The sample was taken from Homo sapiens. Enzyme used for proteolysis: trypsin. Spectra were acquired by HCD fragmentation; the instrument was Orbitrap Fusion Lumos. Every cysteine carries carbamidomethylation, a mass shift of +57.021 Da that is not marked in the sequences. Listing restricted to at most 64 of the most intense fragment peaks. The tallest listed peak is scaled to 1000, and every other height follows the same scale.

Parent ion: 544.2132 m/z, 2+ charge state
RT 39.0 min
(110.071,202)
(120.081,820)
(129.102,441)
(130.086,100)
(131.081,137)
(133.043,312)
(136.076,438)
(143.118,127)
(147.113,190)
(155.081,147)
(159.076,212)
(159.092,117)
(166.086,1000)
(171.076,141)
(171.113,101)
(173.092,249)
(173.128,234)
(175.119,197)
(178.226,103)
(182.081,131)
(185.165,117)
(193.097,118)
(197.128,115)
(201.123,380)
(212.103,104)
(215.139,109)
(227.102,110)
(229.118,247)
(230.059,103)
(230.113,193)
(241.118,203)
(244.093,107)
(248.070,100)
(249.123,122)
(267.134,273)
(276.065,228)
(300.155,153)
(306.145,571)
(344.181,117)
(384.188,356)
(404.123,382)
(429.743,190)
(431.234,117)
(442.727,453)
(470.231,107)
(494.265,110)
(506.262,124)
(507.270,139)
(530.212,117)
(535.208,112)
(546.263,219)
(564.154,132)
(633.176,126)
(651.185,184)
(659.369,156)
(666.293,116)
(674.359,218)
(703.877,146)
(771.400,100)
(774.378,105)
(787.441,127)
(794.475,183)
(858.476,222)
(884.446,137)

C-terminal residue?
Phenylalanine, symbol F.

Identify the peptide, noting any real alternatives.
CDQCSLGTF
ID confidence: 0.99
Lower-ranked matches: none in contention

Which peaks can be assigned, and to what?
y1 = 166.086 | y2 = 267.134 | b2 = 276.065 | b3 = 404.123 | b4 = 564.154 | b5 = 651.185 | y2-H2O = 249.123 | y3-H2O = 306.145 | y5-H2O = 506.262 | y6-H2O = 666.293 | b5-H2O = 633.176 | a1 = 133.043 | a2 = 248.070 | precursor-H2O++ = 535.208 | immonium F = 120.081

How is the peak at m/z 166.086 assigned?
The signal at m/z 166.086 corresponds to y1, namely the last residue (F), charge 1+.

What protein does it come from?
Laminin subunit alpha-5 (LAMA5, O15230), residues 1607 to 1615.